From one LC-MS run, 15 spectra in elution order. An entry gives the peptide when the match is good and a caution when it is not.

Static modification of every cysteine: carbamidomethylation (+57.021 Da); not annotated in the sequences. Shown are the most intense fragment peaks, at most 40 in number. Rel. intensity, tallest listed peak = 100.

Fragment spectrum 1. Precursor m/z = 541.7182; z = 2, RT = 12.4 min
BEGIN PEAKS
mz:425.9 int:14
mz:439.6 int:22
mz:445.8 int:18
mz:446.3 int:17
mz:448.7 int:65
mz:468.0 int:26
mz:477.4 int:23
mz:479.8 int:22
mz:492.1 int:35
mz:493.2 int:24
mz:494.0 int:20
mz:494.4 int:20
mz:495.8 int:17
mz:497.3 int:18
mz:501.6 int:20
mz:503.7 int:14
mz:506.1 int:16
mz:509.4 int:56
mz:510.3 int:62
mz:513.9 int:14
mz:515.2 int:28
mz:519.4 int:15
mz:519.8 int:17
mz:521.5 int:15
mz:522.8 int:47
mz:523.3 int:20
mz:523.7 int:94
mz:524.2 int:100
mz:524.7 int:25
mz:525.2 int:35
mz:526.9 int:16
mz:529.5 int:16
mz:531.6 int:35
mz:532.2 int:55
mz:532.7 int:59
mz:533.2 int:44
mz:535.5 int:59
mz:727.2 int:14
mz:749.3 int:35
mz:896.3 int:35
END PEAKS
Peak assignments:
749.3: y7+
896.3: y8+
448.7: y8++
492.1: b5+
532.7: precursor-H2O++
Top hit: GEM[+15.9949]TGEEGEK
P(correct): 90%
Chemical formula: C41H67N11O21S; Protein's organism: Mus musculus; Neutral mass: 1081.422 Da; Residues the ladder does not order: G1-E2, T4-G5, E6-K10

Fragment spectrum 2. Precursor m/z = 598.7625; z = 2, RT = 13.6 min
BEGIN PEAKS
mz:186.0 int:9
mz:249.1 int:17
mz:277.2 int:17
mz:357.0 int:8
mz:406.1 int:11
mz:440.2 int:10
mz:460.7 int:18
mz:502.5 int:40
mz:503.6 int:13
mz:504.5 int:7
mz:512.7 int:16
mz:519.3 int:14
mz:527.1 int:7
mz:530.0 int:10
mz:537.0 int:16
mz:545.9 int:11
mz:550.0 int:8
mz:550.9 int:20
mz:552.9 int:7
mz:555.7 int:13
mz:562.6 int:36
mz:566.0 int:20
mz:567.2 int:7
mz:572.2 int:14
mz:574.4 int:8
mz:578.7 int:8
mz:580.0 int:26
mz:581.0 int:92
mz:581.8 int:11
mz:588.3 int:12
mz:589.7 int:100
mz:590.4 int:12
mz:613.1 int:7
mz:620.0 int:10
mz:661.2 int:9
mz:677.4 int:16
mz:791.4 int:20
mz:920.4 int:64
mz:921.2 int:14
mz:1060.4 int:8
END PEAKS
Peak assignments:
519.3: y4+
677.4: y6+
791.4: y7+
920.4: y8+
460.7: y8++
277.2: b2+
406.1: b3+
661.2: b6-NH3+
249.1: a2+
589.7: precursor-H2O++
Top hit: FEENGTQESR
P(correct): 99%
Chemical formula: C48H73N15O21; Protein's organism: Mus musculus; Neutral mass: 1195.510 Da; Residues the ladder does not order: F1-E2, G5-T6, Q7-R10

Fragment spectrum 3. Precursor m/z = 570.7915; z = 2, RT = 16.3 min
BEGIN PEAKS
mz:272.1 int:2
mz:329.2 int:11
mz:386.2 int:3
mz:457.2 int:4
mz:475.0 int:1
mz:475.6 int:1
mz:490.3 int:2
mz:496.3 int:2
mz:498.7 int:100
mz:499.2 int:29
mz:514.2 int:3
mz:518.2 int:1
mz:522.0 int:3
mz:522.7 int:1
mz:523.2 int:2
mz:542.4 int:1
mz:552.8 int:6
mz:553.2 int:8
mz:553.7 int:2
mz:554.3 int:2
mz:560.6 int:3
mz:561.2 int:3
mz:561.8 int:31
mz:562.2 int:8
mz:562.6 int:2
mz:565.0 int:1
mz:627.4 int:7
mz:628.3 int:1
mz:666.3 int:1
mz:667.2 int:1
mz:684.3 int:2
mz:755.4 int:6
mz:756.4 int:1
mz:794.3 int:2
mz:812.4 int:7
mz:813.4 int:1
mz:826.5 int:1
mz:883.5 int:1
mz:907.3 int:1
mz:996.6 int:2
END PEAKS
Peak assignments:
329.2: y3+
755.4: y8+
996.6: y10+
498.7: y10++
386.2: b4+
812.4: b9+
561.8: precursor-H2O++
756.4: y8+ iso1
813.4: b9+ iso1
Top hit: SGLQGSQGPPGR
P(correct): 85%
Chemical formula: C46H77N17O17; Protein's organism: Mus musculus; Neutral mass: 1139.568 Da; Residues the ladder does not order: S1-G2, L3-Q4, G5-P9, P10-R12

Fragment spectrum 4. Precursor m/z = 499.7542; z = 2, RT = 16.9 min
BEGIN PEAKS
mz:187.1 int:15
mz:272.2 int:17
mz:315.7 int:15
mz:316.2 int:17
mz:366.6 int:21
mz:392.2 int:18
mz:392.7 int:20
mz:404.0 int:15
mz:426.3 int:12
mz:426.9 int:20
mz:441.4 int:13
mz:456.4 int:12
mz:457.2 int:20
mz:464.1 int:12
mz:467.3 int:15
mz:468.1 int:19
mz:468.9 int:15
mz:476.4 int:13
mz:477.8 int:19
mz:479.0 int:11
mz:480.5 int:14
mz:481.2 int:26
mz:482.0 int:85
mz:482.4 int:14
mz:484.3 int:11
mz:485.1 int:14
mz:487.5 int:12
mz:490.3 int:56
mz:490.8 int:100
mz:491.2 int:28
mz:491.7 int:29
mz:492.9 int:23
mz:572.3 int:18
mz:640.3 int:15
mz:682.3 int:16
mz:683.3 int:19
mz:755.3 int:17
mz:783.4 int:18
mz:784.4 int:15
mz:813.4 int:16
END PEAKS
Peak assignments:
457.2: y5+
572.3: y6+
813.4: y9+
490.8: precursor-H2O++
Top hit: GQGALDPGGAR
P(correct): 90%
Chemical formula: C40H67N15O15; Neutral mass: 997.494 Da; Residues the ladder does not order: G1-Q2, G3-L5, P7-R11

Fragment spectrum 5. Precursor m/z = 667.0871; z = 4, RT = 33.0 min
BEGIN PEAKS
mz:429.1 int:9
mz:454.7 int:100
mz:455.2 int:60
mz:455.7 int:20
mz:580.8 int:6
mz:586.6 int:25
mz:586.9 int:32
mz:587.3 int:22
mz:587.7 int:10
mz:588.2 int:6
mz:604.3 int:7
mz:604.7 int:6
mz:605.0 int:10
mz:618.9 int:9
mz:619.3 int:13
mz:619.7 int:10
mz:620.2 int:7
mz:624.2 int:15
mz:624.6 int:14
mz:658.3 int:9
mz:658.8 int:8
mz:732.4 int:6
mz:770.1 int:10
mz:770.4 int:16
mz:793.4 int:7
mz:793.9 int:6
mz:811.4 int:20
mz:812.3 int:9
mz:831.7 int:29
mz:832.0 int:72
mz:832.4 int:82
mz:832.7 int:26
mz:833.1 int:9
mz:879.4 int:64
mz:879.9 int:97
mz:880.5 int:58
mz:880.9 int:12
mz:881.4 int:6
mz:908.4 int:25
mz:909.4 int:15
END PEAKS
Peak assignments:
811.4: y7+
908.4: y8+
454.7: y8++
832.0: y23+++
879.9: b17++
586.9: b17+++
793.4: y7-H2O+
619.3: b18+++ or y11++
812.3: y7+ iso1
909.4: y8+ iso1
Top hit: TAWLQGGLAHKPAPEEAPPDEEPPK
P(correct): 90%
Chemical formula: C120H181N31O38; Protein's organism: Mus musculus; Neutral mass: 2664.319 Da; Residues the ladder does not order: T1-A2, W3-A17, P19-K25

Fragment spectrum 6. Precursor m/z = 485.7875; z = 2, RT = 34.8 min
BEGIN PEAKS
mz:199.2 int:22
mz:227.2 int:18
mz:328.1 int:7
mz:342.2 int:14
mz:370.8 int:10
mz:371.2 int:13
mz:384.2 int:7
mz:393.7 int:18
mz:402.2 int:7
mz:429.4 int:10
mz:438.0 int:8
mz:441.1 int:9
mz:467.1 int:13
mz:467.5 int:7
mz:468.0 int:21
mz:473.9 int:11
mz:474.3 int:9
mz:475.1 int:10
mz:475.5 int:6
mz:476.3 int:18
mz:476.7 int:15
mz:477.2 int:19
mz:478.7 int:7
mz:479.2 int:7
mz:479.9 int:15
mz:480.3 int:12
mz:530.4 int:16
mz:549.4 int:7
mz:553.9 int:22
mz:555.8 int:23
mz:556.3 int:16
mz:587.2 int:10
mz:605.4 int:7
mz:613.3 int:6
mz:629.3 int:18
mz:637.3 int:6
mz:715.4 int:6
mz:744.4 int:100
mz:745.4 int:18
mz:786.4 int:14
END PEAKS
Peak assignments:
474.3: y4+
587.2: y5+
715.4: y6+
786.4: y7+
393.7: y7++
429.4: y8++
384.2: b4+
342.2: y3-NH3+
479.2: b5-H2O+
480.3: b5-NH3+
476.7: precursor-H2O++
Top hit: LAAQLDALR
P(correct): 99%
Chemical formula: C42H75N13O13; Protein's organism: Mus musculus; Neutral mass: 969.560 Da; Residues the ladder does not order: D6-R9

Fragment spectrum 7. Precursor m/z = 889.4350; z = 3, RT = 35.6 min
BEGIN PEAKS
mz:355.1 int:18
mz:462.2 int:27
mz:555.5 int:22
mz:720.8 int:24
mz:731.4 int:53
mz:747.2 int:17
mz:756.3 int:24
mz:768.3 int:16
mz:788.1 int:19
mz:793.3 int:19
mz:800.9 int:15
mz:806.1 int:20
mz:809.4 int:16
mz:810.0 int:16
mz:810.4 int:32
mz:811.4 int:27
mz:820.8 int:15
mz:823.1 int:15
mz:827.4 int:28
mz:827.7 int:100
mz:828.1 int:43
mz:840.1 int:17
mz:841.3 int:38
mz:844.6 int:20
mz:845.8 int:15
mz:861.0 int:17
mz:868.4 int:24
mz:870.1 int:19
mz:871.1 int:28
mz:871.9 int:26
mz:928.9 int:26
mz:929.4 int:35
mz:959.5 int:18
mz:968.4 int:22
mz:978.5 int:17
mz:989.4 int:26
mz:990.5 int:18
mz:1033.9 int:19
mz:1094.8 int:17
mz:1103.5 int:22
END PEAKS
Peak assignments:
462.2: y4+
731.4: y7+
989.4: y10+
1103.5: y11+
929.4: y19++
1033.9: y21++
810.4: b7+
978.5: b9+
747.2: b14++
868.4: b17++
968.4: b19++
827.4: y8-H2O+
959.5: b19-H2O++
990.5: y10+ iso1
Top hit: LQTQEPLPAGSEQLANGSNPTAAEDK
P(correct): 90%
Chemical formula: C111H180N32O44; Protein's organism: Mus musculus; Neutral mass: 2665.283 Da; Residues the ladder does not order: L1-E5, P6-L7, P8-A9, G10-L14, S18-N19, P20-A22, A23-K26

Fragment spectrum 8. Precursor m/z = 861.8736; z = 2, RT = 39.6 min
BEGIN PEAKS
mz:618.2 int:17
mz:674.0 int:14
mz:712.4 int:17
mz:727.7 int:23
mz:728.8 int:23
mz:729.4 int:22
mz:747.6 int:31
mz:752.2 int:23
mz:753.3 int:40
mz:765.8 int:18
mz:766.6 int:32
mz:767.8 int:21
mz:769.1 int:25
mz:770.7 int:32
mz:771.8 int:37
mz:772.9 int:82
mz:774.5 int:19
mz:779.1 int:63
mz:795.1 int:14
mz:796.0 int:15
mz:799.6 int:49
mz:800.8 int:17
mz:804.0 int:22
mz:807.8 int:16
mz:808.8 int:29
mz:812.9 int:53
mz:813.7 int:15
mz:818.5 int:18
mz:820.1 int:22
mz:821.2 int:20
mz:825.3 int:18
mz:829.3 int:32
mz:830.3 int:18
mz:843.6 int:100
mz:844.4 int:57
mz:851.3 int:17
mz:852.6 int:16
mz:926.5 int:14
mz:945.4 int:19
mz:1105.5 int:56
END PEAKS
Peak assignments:
729.4: y7+
844.4: y8+
945.4: y9+
1105.5: y10+
618.2: b5+
712.4: y7-NH3+
Top hit: NECDVCTDELLGAAR
P(correct): 90%
Chemical formula: C67H111N21O28S2; Protein's organism: Mus musculus; Neutral mass: 1721.733 Da; Residues the ladder does not order: N1-V5, E9-R15

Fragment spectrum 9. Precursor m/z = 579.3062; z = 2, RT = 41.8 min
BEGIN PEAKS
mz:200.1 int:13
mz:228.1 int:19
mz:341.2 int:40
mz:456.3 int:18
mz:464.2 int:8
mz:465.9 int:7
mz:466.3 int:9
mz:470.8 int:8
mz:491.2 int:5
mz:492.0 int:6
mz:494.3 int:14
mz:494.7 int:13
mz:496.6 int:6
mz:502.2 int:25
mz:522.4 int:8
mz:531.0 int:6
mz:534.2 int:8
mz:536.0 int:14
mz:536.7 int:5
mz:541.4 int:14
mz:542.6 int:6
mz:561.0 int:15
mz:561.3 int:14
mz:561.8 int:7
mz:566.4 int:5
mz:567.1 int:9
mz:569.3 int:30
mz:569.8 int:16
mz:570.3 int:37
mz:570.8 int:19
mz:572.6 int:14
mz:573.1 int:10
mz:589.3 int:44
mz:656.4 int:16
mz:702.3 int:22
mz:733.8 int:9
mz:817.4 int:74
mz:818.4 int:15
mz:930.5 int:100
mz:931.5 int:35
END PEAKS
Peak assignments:
502.2: y4+
589.3: y5+
702.3: y6+
817.4: y7+
930.5: y8+
465.9: y8++
522.4: y9++
228.1: b2+
341.2: b3+
456.3: b4+
569.3: b5+
656.4: b6+
200.1: a2+
570.3: precursor-H2O++
818.4: y7+ iso1
931.5: y8+ iso1
Top hit: NLLDLSPEEK
P(correct): 99%
Chemical formula: C50H84N12O19; Protein's organism: Mus musculus; Neutral mass: 1156.598 Da; Residues the ladder does not order: P7-K10

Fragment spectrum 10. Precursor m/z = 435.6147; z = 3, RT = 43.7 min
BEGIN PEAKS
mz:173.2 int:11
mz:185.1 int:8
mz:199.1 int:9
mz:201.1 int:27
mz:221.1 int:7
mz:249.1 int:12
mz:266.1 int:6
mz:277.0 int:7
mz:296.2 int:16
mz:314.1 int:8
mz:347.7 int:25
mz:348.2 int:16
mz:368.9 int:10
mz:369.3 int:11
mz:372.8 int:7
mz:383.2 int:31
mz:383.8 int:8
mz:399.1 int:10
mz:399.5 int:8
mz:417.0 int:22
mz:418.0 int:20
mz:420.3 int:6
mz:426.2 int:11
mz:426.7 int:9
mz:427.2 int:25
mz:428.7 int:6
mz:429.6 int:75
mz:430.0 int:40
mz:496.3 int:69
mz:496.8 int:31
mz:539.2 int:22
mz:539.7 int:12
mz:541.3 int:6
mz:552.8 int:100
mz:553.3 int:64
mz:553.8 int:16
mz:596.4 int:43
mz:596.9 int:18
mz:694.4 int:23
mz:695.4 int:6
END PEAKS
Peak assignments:
694.4: y6+
347.7: y6++
383.2: y7++
496.3: y9++
552.8: y10++
596.4: y11++
201.1: b2+
314.1: b3+
427.2: b4+
296.2: b3-H2O+
173.2: a2+
429.6: precursor-H2O+++
695.4: y6+ iso1
Top hit: LSILIAPIHTVK
P(correct): 99%
Chemical formula: C62H109N15O15; Protein's organism: Mus musculus; Neutral mass: 1303.822 Da; Residues the ladder does not order: P7-K12

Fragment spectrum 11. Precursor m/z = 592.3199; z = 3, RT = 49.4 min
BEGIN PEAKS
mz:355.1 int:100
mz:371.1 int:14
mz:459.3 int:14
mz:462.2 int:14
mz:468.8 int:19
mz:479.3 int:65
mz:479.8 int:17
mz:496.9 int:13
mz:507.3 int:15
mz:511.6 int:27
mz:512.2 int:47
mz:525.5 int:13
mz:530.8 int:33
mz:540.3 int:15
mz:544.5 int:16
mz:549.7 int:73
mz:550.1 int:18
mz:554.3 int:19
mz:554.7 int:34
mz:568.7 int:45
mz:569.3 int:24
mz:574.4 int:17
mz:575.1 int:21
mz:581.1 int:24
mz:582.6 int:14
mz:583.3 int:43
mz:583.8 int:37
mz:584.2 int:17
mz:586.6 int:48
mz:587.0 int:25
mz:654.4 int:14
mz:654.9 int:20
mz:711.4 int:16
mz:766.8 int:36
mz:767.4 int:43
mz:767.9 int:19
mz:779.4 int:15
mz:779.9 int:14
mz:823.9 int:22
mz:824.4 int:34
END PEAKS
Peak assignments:
554.7: y9++
654.4: y11++
767.4: y13++
530.8: y14+++
824.4: y15++
549.7: y15+++
568.7: y16+++
507.3: y4-NH3+
586.6: precursor-H2O+++
Top hit: AGGGPQAEDLLLEVHLR
P(correct): 90%
Chemical formula: C77H127N23O25; Protein's organism: Mus musculus; Neutral mass: 1773.938 Da; Residues the ladder does not order: P5-Q6, A7-E8, D9-R17

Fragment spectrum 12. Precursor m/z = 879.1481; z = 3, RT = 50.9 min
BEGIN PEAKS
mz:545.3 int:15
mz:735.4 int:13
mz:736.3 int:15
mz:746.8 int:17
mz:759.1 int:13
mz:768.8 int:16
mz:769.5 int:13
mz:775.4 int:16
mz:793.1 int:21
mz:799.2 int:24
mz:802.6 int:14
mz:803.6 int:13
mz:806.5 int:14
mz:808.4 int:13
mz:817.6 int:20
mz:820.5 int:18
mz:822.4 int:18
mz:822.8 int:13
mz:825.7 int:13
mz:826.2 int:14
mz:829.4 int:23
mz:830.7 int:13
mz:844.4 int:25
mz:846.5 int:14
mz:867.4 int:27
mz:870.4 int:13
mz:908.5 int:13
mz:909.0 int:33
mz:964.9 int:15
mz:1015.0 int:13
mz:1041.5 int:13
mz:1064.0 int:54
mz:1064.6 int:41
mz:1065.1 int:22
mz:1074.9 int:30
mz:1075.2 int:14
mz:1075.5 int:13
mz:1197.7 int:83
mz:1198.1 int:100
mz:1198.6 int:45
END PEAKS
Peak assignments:
545.3: y4+
775.4: y6+
846.5: y7+
844.4: y16++
908.5: y17++
964.9: y18++
1015.0: y19++
1064.0: y20++
1198.1: y23++
820.5: b8+
802.6: b8-H2O+
Top hit: QLPAVVVLKPGGDVLTSDATEEIQR
P(correct): 90%
Chemical formula: C115H195N31O39; Protein's organism: Mus musculus; Neutral mass: 2634.422 Da; Residues the ladder does not order: Q1-L2, P3-V5, P10-D18, T20-E21, E22-R25

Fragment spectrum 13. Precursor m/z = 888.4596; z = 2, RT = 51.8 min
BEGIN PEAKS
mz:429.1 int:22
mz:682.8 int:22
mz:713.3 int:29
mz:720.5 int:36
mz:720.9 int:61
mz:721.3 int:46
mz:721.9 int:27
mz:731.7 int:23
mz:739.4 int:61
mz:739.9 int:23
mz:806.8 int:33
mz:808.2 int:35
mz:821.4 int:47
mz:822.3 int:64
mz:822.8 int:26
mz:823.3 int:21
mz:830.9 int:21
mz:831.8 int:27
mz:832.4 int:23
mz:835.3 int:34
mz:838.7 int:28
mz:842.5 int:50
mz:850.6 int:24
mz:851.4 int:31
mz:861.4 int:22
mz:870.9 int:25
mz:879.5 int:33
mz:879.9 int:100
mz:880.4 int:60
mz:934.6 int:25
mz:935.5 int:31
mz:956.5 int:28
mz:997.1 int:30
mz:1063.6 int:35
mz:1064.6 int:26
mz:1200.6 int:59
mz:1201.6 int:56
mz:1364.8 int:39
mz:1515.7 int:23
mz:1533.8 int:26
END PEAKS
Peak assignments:
821.4: y8+
934.6: y9+
1063.6: y10+
1200.6: y11+
682.8: y12++
739.4: y13++
831.8: y14++
713.3: b5+
842.5: b6+
1515.7: b13-NH3+
879.9: precursor-H2O++
880.4: precursor-NH3++
1064.6: y10+ iso1
1201.6: y11+ iso1
Top hit: LWLYHELSAFNGTPK
P(correct): 99%
Chemical formula: C85H122N20O22; Protein's organism: Mus musculus; Neutral mass: 1774.905 Da; Residues the ladder does not order: S8-K15

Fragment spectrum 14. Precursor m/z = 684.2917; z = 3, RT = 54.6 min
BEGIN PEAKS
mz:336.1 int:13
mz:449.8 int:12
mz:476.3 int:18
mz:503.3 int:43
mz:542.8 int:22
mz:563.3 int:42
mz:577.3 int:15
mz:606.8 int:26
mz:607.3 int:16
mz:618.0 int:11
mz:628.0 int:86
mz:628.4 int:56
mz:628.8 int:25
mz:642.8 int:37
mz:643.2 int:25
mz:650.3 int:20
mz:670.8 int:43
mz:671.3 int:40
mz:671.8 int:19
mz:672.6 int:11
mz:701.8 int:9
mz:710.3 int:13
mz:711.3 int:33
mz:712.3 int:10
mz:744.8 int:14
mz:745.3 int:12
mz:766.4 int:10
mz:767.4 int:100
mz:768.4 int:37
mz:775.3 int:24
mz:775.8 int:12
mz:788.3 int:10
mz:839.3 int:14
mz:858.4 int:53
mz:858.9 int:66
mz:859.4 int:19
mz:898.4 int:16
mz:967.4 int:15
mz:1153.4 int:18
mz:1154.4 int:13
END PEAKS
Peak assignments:
476.3: y4+
563.3: y5+
710.3: y6+
767.4: y7+
898.4: y8+
449.8: y8++
542.8: y9++
606.8: y10++
670.8: y11++
858.4: y14++
336.1: b3+
711.3: b6+
839.3: b7+
967.4: b8+
1153.4: b9+
577.3: b9++
642.8: b10++
744.8: b12++
788.3: b13++
712.3: b6+ iso1
768.4: y7+ iso1
1154.4: b9+ iso1
Top hit: GDYPDYQQWMGFSDSVR
P(correct): 99%
Chemical formula: C91H123N23O30S; Neutral mass: 2049.853 Da; Residues the ladder does not order: G1-Y3, P4-Y6, D14-R17

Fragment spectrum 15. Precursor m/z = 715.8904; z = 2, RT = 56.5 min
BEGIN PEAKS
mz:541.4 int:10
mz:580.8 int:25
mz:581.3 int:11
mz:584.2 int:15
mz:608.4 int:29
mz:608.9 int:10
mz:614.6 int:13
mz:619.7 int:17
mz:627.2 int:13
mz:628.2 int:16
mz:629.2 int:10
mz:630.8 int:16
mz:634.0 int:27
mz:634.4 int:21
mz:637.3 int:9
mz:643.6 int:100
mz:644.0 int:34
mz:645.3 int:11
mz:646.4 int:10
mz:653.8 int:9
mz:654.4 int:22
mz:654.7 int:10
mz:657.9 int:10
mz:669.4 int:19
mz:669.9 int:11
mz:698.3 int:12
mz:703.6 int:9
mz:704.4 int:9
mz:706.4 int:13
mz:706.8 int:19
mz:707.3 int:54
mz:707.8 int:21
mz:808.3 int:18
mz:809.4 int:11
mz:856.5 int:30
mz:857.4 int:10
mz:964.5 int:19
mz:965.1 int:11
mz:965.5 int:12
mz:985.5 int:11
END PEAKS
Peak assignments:
707.3: precursor-H2O++
Top hit: EEVSEEILTILR
P(correct): 60%
Neutral mass: 1429.766 Da

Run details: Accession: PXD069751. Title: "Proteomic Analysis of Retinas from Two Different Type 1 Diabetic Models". The biological material was derived from Mus musculus. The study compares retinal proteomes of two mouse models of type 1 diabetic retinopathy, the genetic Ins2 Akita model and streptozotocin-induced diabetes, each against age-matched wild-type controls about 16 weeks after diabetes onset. Sample details: material: retina. enzyme=trypsin. Measured on Orbitrap Eclipse (CID). Fragment tolerance: 0.5 m/z.